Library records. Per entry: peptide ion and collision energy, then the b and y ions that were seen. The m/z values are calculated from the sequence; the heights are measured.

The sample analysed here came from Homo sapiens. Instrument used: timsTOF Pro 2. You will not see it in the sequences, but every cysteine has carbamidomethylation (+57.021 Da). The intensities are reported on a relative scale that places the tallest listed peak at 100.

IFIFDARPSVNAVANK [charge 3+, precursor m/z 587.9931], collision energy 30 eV
261.156:13 (y2)
261.160:58 (b2)
332.193:22 (y3)
374.244:55 (b3)
431.261:14 (y4)
450.251:23 (y9++)
502.298:20 (y5)
563.820:100 (y11++)
616.341:15 (y6)
621.333:17 (y12++)
694.868:33 (y13++)
707.376:13 (b6)
751.410:33 (y14++)
751.412:21 (b14++)
824.944:24 (y15++)
899.495:24 (y9)
1241.660:7 (y12)
1260.674:23 (b11)
1388.728:14 (y13)

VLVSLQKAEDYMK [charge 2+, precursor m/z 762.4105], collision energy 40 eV
399.260:43 (b4)
441.217:96 (y3)
512.344:22 (b5)
556.244:41 (y4)
640.403:20 (b6)
685.286:53 (y5)
756.323:100 (y6)
768.498:75 (b7)
839.535:47 (b8)
884.418:92 (y7)
968.578:51 (b9)
1012.477:82 (y8)
1083.604:57 (b10)
1125.561:22 (y9)
1212.593:90 (y10)
1311.661:41 (y11)
1377.708:47 (b12)

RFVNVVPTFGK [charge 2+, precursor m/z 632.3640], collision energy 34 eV
204.134:41 (y2)
351.203:73 (y3)
403.245:24 (b3)
452.250:32 (y4)
517.288:17 (b4)
549.303:34 (y5)
616.357:50 (b5)
648.372:15 (y6)
715.425:100 (b6)
913.525:18 (b8)
1060.594:32 (b9)
1117.615:40 (b10)

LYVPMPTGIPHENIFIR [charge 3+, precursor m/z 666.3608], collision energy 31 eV
277.155:88 (b2)
376.223:14 (b3)
569.822:90 (y9++)
598.333:38 (y10++)
697.383:57 (y12++)
762.903:89 (y13++)
811.430:72 (y14++)
860.964:15 (y15++)
1025.553:100 (y8)
1195.658:35 (y10)
1393.759:61 (y12)

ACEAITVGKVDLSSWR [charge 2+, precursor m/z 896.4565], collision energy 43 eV
232.075:97 (b2)
361.118:79 (b3)
432.155:68 (b4)
448.230:39 (y3)
535.262:81 (y4)
545.239:71 (b5)
646.286:100 (b6)
648.346:39 (y5)
763.373:32 (y6)
862.442:39 (y7)
930.471:55 (b9)
990.537:18 (y8)
1029.540:42 (b10)
1047.558:32 (y9)
1144.567:18 (b11)
1146.627:18 (y10)
1247.674:60 (y11)
1257.651:44 (b12)
1360.758:21 (y12)
1431.795:69 (y13)

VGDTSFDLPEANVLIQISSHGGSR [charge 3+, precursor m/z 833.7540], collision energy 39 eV
272.124:48 (b3)
373.172:27 (b4)
376.194:72 (y4)
460.204:33 (b5)
464.733:23 (y9++)
513.253:38 (y5)
521.275:31 (y10++)
577.817:63 (y11++)
600.285:8 (y6)
607.272:43 (b6)
684.373:46 (y13++)
687.317:42 (y7)
719.892:27 (y14++)
722.299:42 (b7)
800.401:35 (y8)
832.939:100 (y16++)
835.383:25 (b8)
889.481:39 (y17++)
928.460:35 (y9)
946.995:43 (y18++)
1020.529:25 (y19++)
1041.544:38 (y10)
1064.045:7 (y20++)
1114.569:27 (y21++)
1132.516:38 (b11)
1154.628:30 (y11)
1172.082:8 (y22++)
1200.593:34 (y23++)
1253.696:36 (y12)
1345.627:30 (b13)
1367.739:9 (y13)
1458.711:7 (b14)
1664.871:17 (y16)

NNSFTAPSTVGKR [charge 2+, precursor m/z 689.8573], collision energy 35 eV
316.125:38 (b3)
560.352:21 (y5)
564.241:20 (b5)
744.436:71 (y7)
815.473:100 (y8)
916.521:20 (y9)
1063.589:39 (y10)
1150.621:70 (y11)

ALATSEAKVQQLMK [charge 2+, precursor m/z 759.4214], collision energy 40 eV
256.166:94 (b3)
278.153:78 (y2)
357.213:42 (b4)
391.237:52 (y3)
519.296:64 (y4)
573.288:15 (b6)
644.325:73 (b7)
647.354:46 (y5)
746.423:16 (y6)
772.420:57 (b8)
871.488:52 (b9)
874.518:79 (y7)
945.555:100 (y8)
1074.598:34 (y9)
1161.630:33 (y10)
1240.690:57 (b12)
1333.714:72 (y12)

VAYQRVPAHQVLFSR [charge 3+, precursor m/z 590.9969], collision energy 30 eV
262.151:20 (y2)
309.672:21 (b5++)
407.732:58 (b7++)
409.219:36 (y3)
443.251:34 (b8++)
443.748:35 (y7++)
462.235:71 (b4)
511.780:62 (b9++)
522.303:57 (y4)
575.809:87 (b10++)
618.336:40 (b5)
621.372:81 (y5)
625.344:56 (b11++)
681.886:39 (b12++)
717.404:21 (b6)
719.407:21 (y12++)
749.430:100 (y6)
800.939:21 (y13++)
836.458:29 (y14++)
885.494:40 (b8)
886.489:25 (y7)
1022.553:9 (b9)
1054.579:40 (y9)
1150.612:8 (b10)
1153.648:8 (y10)